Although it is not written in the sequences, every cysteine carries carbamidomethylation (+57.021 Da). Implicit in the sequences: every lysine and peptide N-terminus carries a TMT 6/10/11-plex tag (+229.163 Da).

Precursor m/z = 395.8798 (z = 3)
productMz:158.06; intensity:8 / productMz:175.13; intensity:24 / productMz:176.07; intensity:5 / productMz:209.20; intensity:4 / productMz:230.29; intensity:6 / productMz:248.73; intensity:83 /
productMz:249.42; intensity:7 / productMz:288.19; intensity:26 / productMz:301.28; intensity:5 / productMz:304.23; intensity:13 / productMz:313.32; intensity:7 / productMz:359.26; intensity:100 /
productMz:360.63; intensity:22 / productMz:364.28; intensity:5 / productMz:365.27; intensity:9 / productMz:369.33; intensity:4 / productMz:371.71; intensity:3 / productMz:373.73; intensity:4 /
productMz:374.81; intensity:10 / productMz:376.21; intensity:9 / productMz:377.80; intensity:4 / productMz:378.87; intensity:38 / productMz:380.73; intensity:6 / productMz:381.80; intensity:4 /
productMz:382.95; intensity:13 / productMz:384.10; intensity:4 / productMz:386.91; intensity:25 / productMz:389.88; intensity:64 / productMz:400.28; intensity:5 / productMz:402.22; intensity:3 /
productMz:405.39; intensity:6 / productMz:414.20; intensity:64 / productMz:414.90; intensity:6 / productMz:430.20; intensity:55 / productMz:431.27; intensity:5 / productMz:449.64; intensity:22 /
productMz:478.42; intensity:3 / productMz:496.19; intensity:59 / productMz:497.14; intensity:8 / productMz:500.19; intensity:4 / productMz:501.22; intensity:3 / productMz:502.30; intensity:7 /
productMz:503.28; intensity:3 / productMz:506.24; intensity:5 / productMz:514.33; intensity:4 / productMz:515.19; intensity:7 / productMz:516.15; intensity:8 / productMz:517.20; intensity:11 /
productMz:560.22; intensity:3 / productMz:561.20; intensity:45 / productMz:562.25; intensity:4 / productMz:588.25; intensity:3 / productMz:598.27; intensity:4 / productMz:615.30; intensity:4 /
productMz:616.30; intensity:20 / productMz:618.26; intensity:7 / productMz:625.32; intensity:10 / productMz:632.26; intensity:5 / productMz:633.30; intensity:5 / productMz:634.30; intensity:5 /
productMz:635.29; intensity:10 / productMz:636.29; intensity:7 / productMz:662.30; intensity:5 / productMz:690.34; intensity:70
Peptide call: AEMEHALR, 99%
Modifications: only the fixed ones; Mass error: +0.1 ppm; Explained intensity: 71%; Bonds covered: 7 of 7; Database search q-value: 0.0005; Protein: 60S ribosomal protein L36 (PAPYR_3021, A0ABQ8UQQ6); Position in protein: 80-87; Observed mass: 1184.618 Da; Residues the ladder does not order: none
Annotated peaks:
productMz:158.06; intensity:8; ion:y1-NH3 / productMz:175.13; intensity:24; ion:y1 / productMz:176.07; intensity:5; ion:? / productMz:209.20; intensity:4; ion:? / productMz:230.29; intensity:6; ion:? / productMz:248.73; intensity:83; ion:y4++ /
productMz:249.42; intensity:7; ion:? / productMz:288.19; intensity:26; ion:y2 / productMz:301.28; intensity:5; ion:b1 / productMz:304.23; intensity:13; ion:y5-H2O++ / productMz:313.32; intensity:7; ion:? / productMz:359.26; intensity:100; ion:y3 /
productMz:360.63; intensity:22; ion:? / productMz:364.28; intensity:5; ion:? / productMz:365.27; intensity:9; ion:? / productMz:369.33; intensity:4; ion:? / productMz:371.71; intensity:3; ion:? / productMz:373.73; intensity:4; ion:? /
productMz:374.81; intensity:10; ion:? / productMz:376.21; intensity:9; ion:? / productMz:377.80; intensity:4; ion:? / productMz:378.87; intensity:38; ion:y6++ / productMz:380.73; intensity:6; ion:? / productMz:381.80; intensity:4; ion:? /
productMz:382.95; intensity:13; ion:? / productMz:384.10; intensity:4; ion:? / productMz:386.91; intensity:25; ion:? / productMz:389.88; intensity:64; ion:parent-H2O+++ / productMz:400.28; intensity:5; ion:? / productMz:402.22; intensity:3; ion:a2 /
productMz:405.39; intensity:6; ion:? / productMz:414.20; intensity:64; ion:b5++ / productMz:414.90; intensity:6; ion:? / productMz:430.20; intensity:55; ion:b2 / productMz:431.27; intensity:5; ion:b2 13C / productMz:449.64; intensity:22; ion:b6++ /
productMz:478.42; intensity:3; ion:? / productMz:496.19; intensity:59; ion:y4 / productMz:497.14; intensity:8; ion:y4 13C / productMz:500.19; intensity:4; ion:? / productMz:501.22; intensity:3; ion:? / productMz:502.30; intensity:7; ion:? /
productMz:503.28; intensity:3; ion:? / productMz:506.24; intensity:5; ion:b7++ / productMz:514.33; intensity:4; ion:? / productMz:515.19; intensity:7; ion:? / productMz:516.15; intensity:8; ion:? / productMz:517.20; intensity:11; ion:? /
productMz:560.22; intensity:3; ion:? / productMz:561.20; intensity:45; ion:b3 / productMz:562.25; intensity:4; ion:b3 13C / productMz:588.25; intensity:3; ion:? / productMz:598.27; intensity:4; ion:? / productMz:615.30; intensity:4; ion:? /
productMz:616.30; intensity:20; ion:? / productMz:618.26; intensity:7; ion:? / productMz:625.32; intensity:10; ion:y5 / productMz:632.26; intensity:5; ion:? / productMz:633.30; intensity:5; ion:? / productMz:634.30; intensity:5; ion:? /
productMz:635.29; intensity:10; ion:? / productMz:636.29; intensity:7; ion:? / productMz:662.30; intensity:5; ion:? / productMz:690.34; intensity:70; ion:b4

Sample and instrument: The sample is from Paratrimastix pyriformis. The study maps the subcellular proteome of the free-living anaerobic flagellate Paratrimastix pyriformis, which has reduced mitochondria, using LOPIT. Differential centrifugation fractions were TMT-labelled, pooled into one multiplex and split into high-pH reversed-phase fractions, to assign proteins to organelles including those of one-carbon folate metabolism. Experimental condition: material: cells; tmt channels: differential centrifugation subcellular fractions (LOPIT). Digest: trypsin. Mass spectrometer: Orbitrap Fusion. Fragmentation method: CID. Fragments were measured at unit resolution, so match them within 0.5 m/z.